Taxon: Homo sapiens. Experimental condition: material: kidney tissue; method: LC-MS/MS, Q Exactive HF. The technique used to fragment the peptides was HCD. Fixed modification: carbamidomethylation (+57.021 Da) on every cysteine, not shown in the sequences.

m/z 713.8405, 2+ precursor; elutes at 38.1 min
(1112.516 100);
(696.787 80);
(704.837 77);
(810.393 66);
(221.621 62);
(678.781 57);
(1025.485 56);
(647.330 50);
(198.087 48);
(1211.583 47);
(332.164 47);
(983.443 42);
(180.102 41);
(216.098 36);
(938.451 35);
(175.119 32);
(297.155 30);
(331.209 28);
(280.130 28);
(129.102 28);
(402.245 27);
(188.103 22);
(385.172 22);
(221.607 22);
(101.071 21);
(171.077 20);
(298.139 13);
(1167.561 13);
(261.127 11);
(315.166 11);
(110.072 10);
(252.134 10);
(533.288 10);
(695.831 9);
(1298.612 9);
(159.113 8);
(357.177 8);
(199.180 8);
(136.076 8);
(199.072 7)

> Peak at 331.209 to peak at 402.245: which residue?
The gap comes to 71.036. The residue that fits is alanine (A), residue mass 71.037.

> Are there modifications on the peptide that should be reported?
No.

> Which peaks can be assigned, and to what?
175.12 is y1 | 331.21 is y3 | 402.25 is y4 | 533.29 is y5 | 647.33 is y6 | 810.39 is y7 | 938.45 is y8 | 1025.49 is y9 | 1112.52 is y10 | 1211.58 is y11 | 1298.61 is y12 | 216.10 is b2 | 315.17 is b3 | 198.09 is b2-H2O | 199.07 is b2-NH3 | 297.16 is b3-H2O | 298.14 is b3-NH3 | 385.17 is b4-NH3 | 101.07 is a1 | 188.10 is a2 | 704.84 is precursor-H2O^2+ | 136.08 is imm Y

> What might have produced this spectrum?
QSVSSQYNMAGVR - 99%

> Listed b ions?
b2 and b3.

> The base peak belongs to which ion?
The ion observed at m/z 1112.516 is y10. It represents the last 10 residues (SSQYNMAGVR), charge 1+.

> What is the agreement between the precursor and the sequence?
Against the calculated m/z of 713.8408, the error is -0.4 ppm.